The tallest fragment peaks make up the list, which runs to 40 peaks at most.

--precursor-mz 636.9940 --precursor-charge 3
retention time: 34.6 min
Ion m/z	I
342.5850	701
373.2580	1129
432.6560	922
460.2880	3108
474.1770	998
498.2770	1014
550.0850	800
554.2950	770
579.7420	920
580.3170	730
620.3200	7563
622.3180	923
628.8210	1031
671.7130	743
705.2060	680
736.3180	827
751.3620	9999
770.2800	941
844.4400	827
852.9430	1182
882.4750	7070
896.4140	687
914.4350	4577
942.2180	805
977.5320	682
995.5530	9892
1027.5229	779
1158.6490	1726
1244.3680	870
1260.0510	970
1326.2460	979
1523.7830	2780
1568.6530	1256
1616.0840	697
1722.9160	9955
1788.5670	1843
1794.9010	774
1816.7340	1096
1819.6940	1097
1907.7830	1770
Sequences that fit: {"DASIRPIELYMC[+57.0215]SVVR": 0.90}
PTMs: carbamidomethylation on C12
Precursor error: +0.2 ppm
Matched intensity: 67%
Bonds covered: 7 of 15
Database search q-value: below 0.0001
Protein: GTP binding protein (AM587_10006768, W2KS89)
Position in protein: 161-176
Fragment matches:
- 751.3620: y6
- 1722.9160: y14
- 995.5530: b9
- 620.3200: y5
- 882.4750: b8
- 914.4350: y7
- 460.2880: y4
- 852.9430: y14-H2O++
- 373.2580: y3
- 498.2770: b9++
- 1027.5229: y8
- 896.4140: y7-H2O
- 977.5320: b9-H2O

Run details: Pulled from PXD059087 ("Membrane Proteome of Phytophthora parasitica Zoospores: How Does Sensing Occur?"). Material from Phytophthora nicotianae was analysed. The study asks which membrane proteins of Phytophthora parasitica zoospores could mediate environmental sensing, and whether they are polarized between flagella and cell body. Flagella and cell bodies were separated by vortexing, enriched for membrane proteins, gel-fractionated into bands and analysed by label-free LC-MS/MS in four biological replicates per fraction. Proteolytic enzyme: trypsin. Which instrument? timsTOF Pro.